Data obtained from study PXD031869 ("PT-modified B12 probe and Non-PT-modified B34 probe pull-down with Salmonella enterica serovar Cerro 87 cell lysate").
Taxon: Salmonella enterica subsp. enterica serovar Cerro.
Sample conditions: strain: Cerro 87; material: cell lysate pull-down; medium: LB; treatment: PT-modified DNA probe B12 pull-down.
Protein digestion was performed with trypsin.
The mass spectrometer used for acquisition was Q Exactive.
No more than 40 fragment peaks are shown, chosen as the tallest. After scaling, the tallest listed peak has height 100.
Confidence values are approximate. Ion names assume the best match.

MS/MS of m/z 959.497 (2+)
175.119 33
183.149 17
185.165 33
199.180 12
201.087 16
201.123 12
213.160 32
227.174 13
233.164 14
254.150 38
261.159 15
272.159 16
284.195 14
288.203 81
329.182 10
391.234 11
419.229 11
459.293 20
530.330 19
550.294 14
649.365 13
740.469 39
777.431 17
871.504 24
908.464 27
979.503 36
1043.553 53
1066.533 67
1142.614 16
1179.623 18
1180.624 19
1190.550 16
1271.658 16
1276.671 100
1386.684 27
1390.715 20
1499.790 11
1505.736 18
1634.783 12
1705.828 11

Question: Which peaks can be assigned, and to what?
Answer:
mz,ion
175.119,y1
288.203,y2
550.294,y4
649.365,y5
777.431,y6
908.464,y7
979.503,y8
1066.533,y9
1179.623,y10
1276.671,y11
1390.715,y12
1505.736,y13
1634.783,y14
1705.828,y15
213.160,b2
284.195,b3
185.165,a2
201.087,AE internal
201.123,IS internal
254.150,ISA-H2O internal
272.159,ISA internal
1180.624,y10 isotope

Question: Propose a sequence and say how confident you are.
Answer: LVAEDNPISAMQVFDLR, probable, 90%

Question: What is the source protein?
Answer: N-succinylarginine dihydrolase (astB, Q8ZPU9, Salmonella typhimurium), residues 338 to 354; the same sequence is also encoded elsewhere (other genes: 2).

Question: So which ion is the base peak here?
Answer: Ion: y11. m/z: 1276.671. Corresponds to the last 11 residues (PISAMQVFDLR), charge 1+.